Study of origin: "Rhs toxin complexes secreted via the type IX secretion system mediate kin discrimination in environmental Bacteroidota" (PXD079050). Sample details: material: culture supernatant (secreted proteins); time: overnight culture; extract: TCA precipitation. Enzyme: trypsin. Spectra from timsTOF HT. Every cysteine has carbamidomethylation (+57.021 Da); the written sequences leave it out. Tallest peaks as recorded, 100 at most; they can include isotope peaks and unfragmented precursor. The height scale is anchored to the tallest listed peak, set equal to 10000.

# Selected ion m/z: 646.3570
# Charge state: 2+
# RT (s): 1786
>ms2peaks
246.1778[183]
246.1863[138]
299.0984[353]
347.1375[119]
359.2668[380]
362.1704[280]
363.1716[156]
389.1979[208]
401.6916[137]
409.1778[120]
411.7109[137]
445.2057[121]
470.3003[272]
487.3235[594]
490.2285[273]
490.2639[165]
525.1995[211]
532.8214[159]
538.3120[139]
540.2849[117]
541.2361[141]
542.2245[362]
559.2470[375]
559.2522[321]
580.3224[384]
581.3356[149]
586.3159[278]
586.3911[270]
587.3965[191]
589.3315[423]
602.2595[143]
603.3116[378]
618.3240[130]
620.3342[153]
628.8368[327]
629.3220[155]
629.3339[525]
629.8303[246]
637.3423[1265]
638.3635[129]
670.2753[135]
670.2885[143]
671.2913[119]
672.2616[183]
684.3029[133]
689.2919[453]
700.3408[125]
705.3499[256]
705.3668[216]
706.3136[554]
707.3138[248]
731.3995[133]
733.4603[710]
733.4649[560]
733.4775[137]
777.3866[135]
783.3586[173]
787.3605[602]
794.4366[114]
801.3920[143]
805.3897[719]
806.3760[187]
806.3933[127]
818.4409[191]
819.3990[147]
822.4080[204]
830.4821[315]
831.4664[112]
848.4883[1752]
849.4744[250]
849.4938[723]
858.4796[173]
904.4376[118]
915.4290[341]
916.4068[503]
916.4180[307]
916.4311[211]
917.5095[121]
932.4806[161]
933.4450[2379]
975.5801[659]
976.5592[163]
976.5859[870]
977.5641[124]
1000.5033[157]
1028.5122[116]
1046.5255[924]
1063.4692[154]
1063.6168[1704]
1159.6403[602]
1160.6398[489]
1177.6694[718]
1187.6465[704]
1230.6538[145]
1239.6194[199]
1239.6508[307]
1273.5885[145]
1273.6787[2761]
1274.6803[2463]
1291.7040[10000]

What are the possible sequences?
1) NNSKDFVQIVK	very high

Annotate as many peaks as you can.
- 246.1778: y2
- 359.2668: y3
- 487.3235: y4
- 586.3911: y5
- 733.4603: y6
- 848.4883: y7
- 976.5859: y8
- 1063.6168: y9
- 1177.6694: y10
- 589.3315: y10^2+
- 559.2470: b5
- 706.3136: b6
- 805.3897: b7
- 933.4450: b8
- 1046.5255: b9
- 470.3003: y4-NH3
- 830.4821: y7-H2O
- 831.4664: y7-NH3
- 1159.6403: y10-H2O
- 580.3224: y10-H2O^2+
- 299.0984: b3-NH3
- 541.2361: b5-H2O
- 542.2245: b5-NH3
- 689.2919: b6-NH3
- 915.4290: b8-H2O
- 916.4180: b8-NH3
- 1028.5122: b9-H2O
- 777.3866: a7
- 637.3423: p-H2O^2+
- 1291.7040: p
- 362.1704: int(DFV)
- 445.2057: int(NSKD)
- 490.2285: int(DFVQ)
- 490.2639: int(KDFV)
- 587.3965: y5 13C
- 707.3138: b6 13C
- 806.3933: b7 13C
- 849.4938: y7 13C
- 916.4311: b8-H2O 13C
- 1160.6398: y10-H2O 13C